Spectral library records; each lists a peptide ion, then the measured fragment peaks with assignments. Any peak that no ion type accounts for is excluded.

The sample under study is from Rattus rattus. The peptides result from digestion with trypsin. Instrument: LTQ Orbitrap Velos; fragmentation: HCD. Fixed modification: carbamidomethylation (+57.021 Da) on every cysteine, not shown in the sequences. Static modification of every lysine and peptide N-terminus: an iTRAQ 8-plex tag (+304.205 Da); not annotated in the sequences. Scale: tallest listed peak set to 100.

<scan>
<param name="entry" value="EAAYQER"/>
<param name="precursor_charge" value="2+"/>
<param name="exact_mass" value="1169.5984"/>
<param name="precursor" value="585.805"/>
<mass>101.071 102.055 112.087 136.076 158.092 175.119 434.253 505.289 576.326</mass>
<int>11 6 10 100 28 50 32 23 9</int>
<label>"immonium Q" "immonium E" "immonium R-NH3" "immonium Y" "y1-NH3" "y1" "b1" "b2" "b3"</label>
</scan>
Confidence in the match: 0.98

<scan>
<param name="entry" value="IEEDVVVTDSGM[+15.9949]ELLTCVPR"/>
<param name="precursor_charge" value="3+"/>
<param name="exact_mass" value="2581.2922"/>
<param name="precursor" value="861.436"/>
<mass>175.119 183.113 187.145 201.124 215.139 255.146 272.172 277.086 305.211 371.241 418.295 531.272 547.338 632.320 676.383 745.404 791.407 858.486 890.476 987.531 989.544 1088.615</mass>
<int>20 17 23 16 18 18 80 13 15 17 35 23 20 59 12 51 95 27 100 15 90 31</int>
<label>"y1" "VT-H2O internal" "LT-CO internal" "VT internal" "LT internal" "y2-NH3" "y2" "M[+15.9949]E internal" "cleaved tag" "y3" "b1" "y4" "b2" "y5" "b3" "y6" "b4" "y7" "b5" "y8" "b6" "b7"</label>
</scan>
Confidence in the match: 0.99